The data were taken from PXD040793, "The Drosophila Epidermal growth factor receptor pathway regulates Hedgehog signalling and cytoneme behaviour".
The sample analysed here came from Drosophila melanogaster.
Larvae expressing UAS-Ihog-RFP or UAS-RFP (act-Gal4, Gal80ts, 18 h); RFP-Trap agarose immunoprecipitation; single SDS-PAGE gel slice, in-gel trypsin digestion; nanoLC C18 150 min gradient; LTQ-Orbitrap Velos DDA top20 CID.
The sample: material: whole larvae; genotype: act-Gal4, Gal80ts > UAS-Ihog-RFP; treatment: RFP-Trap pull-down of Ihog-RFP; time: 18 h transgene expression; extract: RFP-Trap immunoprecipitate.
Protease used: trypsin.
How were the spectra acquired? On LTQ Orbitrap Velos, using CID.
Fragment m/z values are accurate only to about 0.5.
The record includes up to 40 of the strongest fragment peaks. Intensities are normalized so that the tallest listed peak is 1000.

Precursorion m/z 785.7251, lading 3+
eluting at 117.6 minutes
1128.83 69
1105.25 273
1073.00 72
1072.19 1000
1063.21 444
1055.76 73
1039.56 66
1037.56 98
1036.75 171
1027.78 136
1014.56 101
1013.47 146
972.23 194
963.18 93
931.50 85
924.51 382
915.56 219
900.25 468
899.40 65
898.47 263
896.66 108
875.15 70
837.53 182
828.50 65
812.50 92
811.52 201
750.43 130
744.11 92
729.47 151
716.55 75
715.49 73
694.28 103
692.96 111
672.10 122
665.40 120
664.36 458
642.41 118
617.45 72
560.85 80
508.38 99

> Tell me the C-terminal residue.
Lysine, K.

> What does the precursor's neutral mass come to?
With 1.00728 as the proton mass, (m/z − 1.00728) × 3 = 2354.153 Da.

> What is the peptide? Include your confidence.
{"VLAELEKIDDDTDSFGVDFVK": "99%"}

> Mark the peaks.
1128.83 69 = y20++
1105.25 273 = b20++
1073.00 72 = unassigned
1072.19 1000 = y19++
1063.21 444 = y19-H2O++
1055.76 73 = b19++
1039.56 66 = unassigned
1037.56 98 = unassigned
1036.75 171 = y18++
1027.78 136 = unassigned
1014.56 101 = y9 iso1
1013.47 146 = y9
972.23 194 = y17++
963.18 93 = y17-H2O++
931.50 85 = unassigned
924.51 382 = b17++
915.56 219 = y16++ or b17-H2O++
900.25 468 = unassigned
899.40 65 = y8 iso1
898.47 263 = y8
896.66 108 = b8
875.15 70 = b16++
837.53 182 = b15-H2O++
828.50 65 = unassigned
812.50 92 = y7 iso1
811.52 201 = y7
750.43 130 = unassigned
744.11 92 = unassigned
729.47 151 = b13++
716.55 75 = unassigned
715.49 73 = unassigned
694.28 103 = unassigned
692.96 111 = unassigned
672.10 122 = b12++
665.40 120 = y6 iso1
664.36 458 = y6
642.41 118 = unassigned
617.45 72 = unassigned
560.85 80 = unassigned
508.38 99 = y4

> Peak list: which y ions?
y4, y6, y7, y8, y9, y17, y18, y19 and y20.

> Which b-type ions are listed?
b8, b12, b13, b16, b17, b19 and b20.